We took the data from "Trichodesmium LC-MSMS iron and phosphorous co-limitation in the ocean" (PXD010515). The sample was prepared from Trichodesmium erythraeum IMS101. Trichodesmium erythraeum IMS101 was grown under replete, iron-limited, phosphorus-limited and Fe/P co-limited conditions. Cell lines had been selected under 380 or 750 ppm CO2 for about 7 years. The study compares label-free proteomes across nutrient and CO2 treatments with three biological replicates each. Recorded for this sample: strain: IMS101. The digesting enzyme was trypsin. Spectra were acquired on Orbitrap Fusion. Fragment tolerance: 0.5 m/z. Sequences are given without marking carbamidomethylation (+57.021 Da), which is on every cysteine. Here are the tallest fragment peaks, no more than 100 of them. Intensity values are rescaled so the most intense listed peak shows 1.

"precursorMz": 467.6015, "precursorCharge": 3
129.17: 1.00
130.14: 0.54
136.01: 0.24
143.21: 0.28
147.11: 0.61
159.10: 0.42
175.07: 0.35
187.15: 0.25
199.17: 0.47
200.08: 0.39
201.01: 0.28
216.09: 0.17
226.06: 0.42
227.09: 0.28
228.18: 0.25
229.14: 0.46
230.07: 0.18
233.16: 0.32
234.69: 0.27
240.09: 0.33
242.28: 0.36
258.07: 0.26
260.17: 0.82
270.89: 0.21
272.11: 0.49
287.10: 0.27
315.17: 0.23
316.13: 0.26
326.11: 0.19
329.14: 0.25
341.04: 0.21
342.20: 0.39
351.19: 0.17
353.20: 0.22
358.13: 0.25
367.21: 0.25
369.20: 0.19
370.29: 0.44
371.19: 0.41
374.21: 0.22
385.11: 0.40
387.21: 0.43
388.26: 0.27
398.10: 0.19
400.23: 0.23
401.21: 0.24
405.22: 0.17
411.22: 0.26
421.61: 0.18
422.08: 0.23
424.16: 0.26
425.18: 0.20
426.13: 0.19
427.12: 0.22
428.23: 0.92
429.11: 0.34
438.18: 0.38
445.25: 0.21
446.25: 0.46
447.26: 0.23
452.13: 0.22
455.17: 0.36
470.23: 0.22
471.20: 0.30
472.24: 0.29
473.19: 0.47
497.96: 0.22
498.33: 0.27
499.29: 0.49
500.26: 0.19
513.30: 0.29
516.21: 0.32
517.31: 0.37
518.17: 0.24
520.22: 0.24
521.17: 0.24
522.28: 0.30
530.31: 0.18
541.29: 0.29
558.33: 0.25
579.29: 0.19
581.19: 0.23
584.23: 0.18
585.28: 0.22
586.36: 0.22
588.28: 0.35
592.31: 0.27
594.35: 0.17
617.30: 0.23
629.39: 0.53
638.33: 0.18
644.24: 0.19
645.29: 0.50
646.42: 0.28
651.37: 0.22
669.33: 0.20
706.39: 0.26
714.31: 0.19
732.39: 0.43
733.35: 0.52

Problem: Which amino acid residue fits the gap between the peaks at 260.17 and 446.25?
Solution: The spacing comes out at 186.08. That corresponds to tryptophan (W), residue mass 186.08.

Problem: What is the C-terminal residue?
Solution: Lysine, symbol K.

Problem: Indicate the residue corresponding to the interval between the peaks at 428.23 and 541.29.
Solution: Observed 113.06, residue mass 113.08, matched to leucine or isoleucine (L/I).

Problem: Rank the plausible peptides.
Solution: AKDILQSGAAWLK
Reliability: 99%

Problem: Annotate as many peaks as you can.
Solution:
- y1, 147.11
- imm. W, 159.10
- y2, 260.17
- b3, 315.17
- b4-17, 411.22
- b4, 428.23
- b4+i, 429.11
- y3, 446.25
- y4-18, 499.29
- y4, 517.31
- b5, 541.29
- y5, 588.28
- y6, 645.29
- y6+i, 646.42
- b6, 669.33
- y7, 732.39

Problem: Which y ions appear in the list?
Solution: y1, y2, y3, y4, y5, y6 and y7.

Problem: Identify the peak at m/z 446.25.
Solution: mz=446.25; ion=y3; description=the last 3 residues (WLK), charge 1+

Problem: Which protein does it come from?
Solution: Anthranilate phosphoribosyltransferase (trpD, Q112P2), residues 333 to 345.